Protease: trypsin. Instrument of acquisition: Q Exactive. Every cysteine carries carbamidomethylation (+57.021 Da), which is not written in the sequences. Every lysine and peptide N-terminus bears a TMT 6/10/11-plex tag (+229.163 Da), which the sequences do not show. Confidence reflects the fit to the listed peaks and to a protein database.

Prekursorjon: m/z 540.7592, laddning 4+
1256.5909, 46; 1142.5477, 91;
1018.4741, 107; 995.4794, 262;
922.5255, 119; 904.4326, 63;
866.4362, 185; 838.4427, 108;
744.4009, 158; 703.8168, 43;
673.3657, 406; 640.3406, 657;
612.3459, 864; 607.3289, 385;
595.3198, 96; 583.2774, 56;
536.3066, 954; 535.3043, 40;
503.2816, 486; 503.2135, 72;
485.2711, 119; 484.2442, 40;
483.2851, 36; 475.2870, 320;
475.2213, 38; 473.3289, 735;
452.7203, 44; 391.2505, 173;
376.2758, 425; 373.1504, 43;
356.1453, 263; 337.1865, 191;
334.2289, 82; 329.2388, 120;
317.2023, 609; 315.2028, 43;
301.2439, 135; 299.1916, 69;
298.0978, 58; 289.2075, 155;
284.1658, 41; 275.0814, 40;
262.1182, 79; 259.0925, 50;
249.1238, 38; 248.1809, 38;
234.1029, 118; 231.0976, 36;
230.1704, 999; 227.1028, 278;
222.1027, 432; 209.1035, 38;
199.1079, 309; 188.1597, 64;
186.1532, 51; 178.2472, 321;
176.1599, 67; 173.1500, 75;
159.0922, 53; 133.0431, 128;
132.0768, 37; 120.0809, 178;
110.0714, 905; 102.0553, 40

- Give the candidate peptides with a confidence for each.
  SWHPEEFNCAHCK
Confidence in the match: 0.99
Not ruled out: none

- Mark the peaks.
  y1 = 376.2758, y2 = 536.3066, y3 = 673.3657, y3 2+ = 337.1865, y4 = 744.4009, y5 = 904.4326, y5 2+ = 452.7203, y6 = 1018.4741, y7 2+ = 583.2774, b1 = 317.2023, b2 = 503.2816, b3 = 640.3406, b5 = 866.4362, b6 = 995.4794, b7 = 1142.5477, b8 = 1256.5909, b2-H2O = 485.2711, a1 = 289.2075, a2 = 475.2870, a3 = 612.3459, a5 = 838.4427, internal-PE-CO = 199.1079, internal-AH = 209.1035, internal-PE = 227.1028, internal-EE-CO = 231.0976, internal-EE = 259.0925, internal-FN = 262.1182, internal-NC = 275.0814, internal-HC = 298.0978, internal-PEE = 356.1453, internal-PEEF = 503.2135, imm(E) = 102.0553, imm(H) = 110.0714, imm(F) = 120.0809, imm(C(cam)) = 133.0431, imm(W) = 159.0922, whole tag = 230.1704

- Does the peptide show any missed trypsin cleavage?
  There are none.

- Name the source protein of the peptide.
  PDZ and LIM domain protein 5 (PDLIM5, Q96HC4), residues 438 to 450.

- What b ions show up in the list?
  b1, b2, b3, b5, b6, b7 and b8.